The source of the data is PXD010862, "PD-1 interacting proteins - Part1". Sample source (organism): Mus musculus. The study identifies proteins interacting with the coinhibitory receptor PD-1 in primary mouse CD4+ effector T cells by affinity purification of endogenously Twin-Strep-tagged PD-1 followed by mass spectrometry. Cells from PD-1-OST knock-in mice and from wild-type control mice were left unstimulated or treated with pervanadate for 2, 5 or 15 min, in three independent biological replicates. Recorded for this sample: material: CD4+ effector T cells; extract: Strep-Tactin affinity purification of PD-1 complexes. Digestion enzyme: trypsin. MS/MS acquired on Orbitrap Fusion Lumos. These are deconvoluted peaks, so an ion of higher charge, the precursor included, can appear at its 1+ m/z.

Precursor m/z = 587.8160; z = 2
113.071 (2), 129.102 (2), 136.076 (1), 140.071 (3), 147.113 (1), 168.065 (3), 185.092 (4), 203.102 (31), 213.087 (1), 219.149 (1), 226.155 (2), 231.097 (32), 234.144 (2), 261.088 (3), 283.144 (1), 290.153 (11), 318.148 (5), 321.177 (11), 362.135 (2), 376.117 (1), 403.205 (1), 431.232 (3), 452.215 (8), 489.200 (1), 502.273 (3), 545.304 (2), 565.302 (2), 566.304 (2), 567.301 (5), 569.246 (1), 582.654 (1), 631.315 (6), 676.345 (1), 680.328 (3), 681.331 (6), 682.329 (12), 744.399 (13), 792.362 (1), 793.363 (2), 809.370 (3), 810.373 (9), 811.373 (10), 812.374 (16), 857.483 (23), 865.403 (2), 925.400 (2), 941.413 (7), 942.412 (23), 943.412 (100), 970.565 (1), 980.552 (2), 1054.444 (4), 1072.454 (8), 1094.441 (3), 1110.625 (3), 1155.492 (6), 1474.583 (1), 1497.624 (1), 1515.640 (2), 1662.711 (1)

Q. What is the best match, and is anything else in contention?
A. [Carbamidomethyl]-M[Oxidation]ILLEVNNR (confidence 90%)

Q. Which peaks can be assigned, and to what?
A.
  290.153 a2
  318.148 b2
  403.205 y3
  431.232 b3
  502.273 y4
  631.315 y5
  744.399 y6
  857.483 y7
  970.565 y8

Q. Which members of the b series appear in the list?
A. b2 and b3.

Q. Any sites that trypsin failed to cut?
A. No missed sites.

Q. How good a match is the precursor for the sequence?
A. The m/z should be 587.8161 in theory, so the error is -0.1 ppm.

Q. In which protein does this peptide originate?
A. Actin-related protein 2/3 complex subunit 2 (Arpc2, Q9CVB6), residues 1 to 9.